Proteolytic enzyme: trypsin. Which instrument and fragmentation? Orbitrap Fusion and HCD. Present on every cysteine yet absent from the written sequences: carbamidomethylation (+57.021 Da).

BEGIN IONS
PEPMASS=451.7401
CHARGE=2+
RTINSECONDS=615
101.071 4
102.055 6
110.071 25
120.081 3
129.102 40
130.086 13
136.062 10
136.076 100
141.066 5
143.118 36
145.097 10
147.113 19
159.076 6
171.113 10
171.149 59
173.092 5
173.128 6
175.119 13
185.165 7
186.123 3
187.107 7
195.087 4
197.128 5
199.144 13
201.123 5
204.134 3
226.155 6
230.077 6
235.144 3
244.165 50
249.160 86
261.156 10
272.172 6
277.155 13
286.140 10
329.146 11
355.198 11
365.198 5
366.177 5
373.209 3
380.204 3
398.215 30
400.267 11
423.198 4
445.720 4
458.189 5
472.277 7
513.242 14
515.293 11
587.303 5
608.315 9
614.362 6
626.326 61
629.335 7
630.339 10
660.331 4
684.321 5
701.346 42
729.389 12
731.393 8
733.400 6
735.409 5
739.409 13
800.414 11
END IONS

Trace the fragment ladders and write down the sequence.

The neutral mass of the precursor (m/z 451.7401, 2+) is 901.466 Da.

y ladder, read from the C-terminal end, beginning with water plus a proton (19.018):
y1 147.113: +128.095 = K
y2 204.134: +57.021 = G
y3 261.156: +57.022 = G
y4 398.215: +137.059 = H
y5 513.242: +115.027 = D
y6 626.326: +113.084 = L/I
y7 739.409: +113.083 = L/I
Last y ion to MH+: 163.06 = Y

Peptide match YIIDHGGK; calc. mass 901.466 Da. Telling L from I takes more than these masses.

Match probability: 0.99
Fragment assignments: 136.076 imm Y, 249.160 a2, 626.326 y6, 129.102 y1-H2O, 398.215 y4, 110.071 imm H, 147.113 y1, 513.242 y5, 277.155 b2, 739.409 y7, 130.086 y1-NH3, 261.156 y3, 608.315 y6-H2O, 187.107 y2-NH3, 366.177 internal IDH, 423.198 internal IDHG, 195.087 internal HG, 380.204 y4-H2O, 204.134 y2, 186.123 y2-H2O